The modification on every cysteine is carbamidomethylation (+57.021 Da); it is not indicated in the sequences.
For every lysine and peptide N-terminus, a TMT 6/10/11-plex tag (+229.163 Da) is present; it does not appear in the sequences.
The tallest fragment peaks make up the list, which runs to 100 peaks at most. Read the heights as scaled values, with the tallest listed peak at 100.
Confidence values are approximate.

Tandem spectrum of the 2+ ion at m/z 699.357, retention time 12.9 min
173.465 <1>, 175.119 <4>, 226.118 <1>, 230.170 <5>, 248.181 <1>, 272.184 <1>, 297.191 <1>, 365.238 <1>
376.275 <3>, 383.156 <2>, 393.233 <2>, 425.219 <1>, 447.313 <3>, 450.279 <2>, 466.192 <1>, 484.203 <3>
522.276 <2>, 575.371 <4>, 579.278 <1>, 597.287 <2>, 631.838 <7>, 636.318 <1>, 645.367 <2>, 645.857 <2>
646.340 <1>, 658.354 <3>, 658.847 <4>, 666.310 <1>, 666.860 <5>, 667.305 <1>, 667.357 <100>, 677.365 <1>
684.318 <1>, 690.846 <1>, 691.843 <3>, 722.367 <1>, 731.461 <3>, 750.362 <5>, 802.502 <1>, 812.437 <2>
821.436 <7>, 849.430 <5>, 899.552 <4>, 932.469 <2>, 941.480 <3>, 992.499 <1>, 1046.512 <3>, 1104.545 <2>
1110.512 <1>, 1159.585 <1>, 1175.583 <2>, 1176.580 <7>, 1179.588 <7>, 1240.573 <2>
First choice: YENNVM[Oxidation]NIR
Posterior probability: 90%
Could also be: none
Modified residues: oxidation on M6; Monoisotopic mass: 1396.6972 Da; Matched intensity: 62%; Backbone bonds with an ion: 7 of 8; Protein match: Serine/threonine-protein phosphatase (CTHT_0067500, G0SGT5); Organism: Chaetomium thermophilum; Precursor neutral mass: 1396.699 Da
Fragment annotation:
175.119,y1
230.170,intact tag
365.238,a1
393.233,b1
522.276,b2
636.318,b3
667.357,p-CH4SO²⁺
690.846,p-NH3²⁺
722.367,a4
750.362,b4
812.437,y7-CH4SO
821.436,a5
849.430,b5
932.469,b6-CH4SO
941.480,y8-CH4SO
1046.512,b7-CH4SO
1110.512,b7

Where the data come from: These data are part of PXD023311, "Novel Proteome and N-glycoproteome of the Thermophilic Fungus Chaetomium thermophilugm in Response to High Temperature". Organism: Thermochaetoides thermophila. Conditions of this sample: strain: CGMCC 3.17990; material: mycelium; medium: CCM medium; time: 3 days growth; temperature: 30, 50 and 55 °C mixed in one TMT set; fraction: 15. Peptides were produced with trypsin as the protease. Precursors were fragmented using HCD; instrument: Q Exactive Plus.